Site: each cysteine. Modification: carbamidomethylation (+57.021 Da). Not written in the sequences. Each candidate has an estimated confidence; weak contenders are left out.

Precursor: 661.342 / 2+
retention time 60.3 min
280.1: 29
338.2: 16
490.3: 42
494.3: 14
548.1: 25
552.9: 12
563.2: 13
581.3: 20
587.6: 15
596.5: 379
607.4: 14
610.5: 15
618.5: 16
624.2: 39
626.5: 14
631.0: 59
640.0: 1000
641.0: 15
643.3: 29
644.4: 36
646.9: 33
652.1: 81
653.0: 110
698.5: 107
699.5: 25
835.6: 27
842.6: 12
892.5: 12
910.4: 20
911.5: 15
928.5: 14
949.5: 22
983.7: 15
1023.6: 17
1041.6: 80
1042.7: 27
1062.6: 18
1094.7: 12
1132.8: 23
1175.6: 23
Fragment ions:
mz,ion
698.5,y6
835.6,y7 +H
490.3,y9++ +SG
548.1,y10++ +D
596.5,y11++ +P
624.2,b6
949.5,b9 +PVE
1175.6,b11 +LI
652.1,prec-H2O++
699.5,y6 isotope
Proposed peptide: [Carbamyl]-SPDSGHPVELIK [more likely than not, 80%]; else something unlisted [less likely, 20%]
Precursor neutral mass: 1320.669 Da

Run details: The origin of the sample is Bacillus subtilis subsp. subtilis str. 168. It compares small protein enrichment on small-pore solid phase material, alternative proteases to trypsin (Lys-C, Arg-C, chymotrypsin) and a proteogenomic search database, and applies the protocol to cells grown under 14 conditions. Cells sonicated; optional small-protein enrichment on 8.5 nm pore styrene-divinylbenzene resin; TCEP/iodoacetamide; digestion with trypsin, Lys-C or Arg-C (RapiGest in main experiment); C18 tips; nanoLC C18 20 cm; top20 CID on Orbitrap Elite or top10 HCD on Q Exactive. Proteins were subjected to digestion with trypsin. Fragmented by CID. Fragment m/z values are accurate only to about 0.5.